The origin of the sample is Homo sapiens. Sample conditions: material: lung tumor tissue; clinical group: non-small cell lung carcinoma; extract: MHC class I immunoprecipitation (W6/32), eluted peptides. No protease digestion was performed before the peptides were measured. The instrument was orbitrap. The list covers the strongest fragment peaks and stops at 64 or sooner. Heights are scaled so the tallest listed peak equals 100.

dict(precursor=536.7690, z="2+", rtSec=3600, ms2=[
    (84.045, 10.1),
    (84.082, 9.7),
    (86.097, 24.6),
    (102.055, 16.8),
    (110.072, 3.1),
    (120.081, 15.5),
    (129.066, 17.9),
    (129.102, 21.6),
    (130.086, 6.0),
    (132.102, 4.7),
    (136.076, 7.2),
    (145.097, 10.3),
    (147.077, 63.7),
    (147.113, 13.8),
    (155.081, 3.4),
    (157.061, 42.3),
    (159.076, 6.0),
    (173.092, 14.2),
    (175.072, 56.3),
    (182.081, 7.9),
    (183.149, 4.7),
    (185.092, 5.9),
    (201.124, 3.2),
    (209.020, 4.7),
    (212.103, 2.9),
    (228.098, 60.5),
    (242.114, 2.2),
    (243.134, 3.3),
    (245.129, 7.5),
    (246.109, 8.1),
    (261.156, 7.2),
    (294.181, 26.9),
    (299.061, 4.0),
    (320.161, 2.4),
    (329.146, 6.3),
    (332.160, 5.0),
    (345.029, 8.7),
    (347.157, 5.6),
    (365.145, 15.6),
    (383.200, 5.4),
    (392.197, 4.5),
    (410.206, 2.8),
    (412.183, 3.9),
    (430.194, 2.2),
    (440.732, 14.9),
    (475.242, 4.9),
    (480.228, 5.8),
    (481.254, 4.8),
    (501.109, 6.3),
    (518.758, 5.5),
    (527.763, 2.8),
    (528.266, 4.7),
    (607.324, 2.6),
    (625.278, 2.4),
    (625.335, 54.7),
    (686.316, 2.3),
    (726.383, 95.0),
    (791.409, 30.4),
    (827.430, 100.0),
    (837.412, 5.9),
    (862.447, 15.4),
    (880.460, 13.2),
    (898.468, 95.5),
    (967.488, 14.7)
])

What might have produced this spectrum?
SSATTSPFFK [very strong, 99%]

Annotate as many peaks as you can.
147.113 is y1, 294.181 is y2, 625.335 is y5, 726.383 is y6, 827.430 is y7, 898.468 is y8, 175.072 is b2, 246.109 is b3, 347.157 is b4, 129.102 is y1-H2O, 130.086 is y1-NH3, 607.324 is y5-H2O, 880.460 is y8-H2O, 440.732 is y8-H2O²⁺, 967.488 is y9-H2O, 157.061 is b2-H2O, 228.098 is b3-H2O, 329.146 is b4-H2O, 430.194 is b5-H2O, 147.077 is a2, 527.763 is prec-H2O²⁺, 145.097 is int. AT-CO, 155.081 is int. AT-H2O, 159.076 is int. SA, 173.092 is int. AT, 185.092 is int. SP, 245.129 is int. PF, 332.160 is int. SPF, 392.197 is int. PFF, 84.082 is imm(K-NH3), 120.081 is imm(F)

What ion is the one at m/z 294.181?
The annotation at m/z 294.181 is y2, which stands for the last 2 residues (FK), charge 1+.

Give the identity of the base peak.
That peak, m/z 827.430, is y7: the last 7 residues (TTSPFFK), charge 1+.